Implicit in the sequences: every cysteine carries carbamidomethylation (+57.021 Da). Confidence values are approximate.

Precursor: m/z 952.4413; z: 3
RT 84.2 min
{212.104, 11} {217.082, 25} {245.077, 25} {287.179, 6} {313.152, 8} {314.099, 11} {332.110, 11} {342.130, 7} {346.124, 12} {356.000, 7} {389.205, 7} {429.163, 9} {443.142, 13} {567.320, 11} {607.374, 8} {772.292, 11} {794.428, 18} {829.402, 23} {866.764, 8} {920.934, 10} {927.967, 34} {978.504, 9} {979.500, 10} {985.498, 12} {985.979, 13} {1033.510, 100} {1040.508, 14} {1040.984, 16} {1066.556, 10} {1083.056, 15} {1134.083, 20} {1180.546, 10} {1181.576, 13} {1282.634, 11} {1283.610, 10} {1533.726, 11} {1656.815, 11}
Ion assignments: 567.320 -> y4, 1066.556 -> y8, 1181.576 -> y9, 1282.634 -> y10, 927.967 -> y15++, 1033.510 -> y17++, 1083.056 -> y18++, 245.077 -> b2, 332.110 -> b3, 314.099 -> b3-H2O, 443.142 -> b4-H2O, 772.292 -> b7-H2O, 217.082 -> a2, 212.104 -> PN internal
Peptide: DESEETVPNPFSQLTDQELEEYKK, probable, 90%
Molecular formula: C123H187N29O49 | Monoisotopic mass: 2854.3032 Da | Intensity explained: 54% | Cleavages seen: 9 of 23 | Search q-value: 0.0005 | From protein: Beta-adducin (Add2, Q9QYB8) | Location: 547-570 | Neutral mass: 2854.302 Da | Order taken from the database: D1-E2, E4-T6, P8-N9, P10-L14, Q17-E20, E21-K24

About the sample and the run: The biological source of the sample is Mus musculus. The peptides come from proteins digested with trypsin. Measured on Q Exactive (HCD).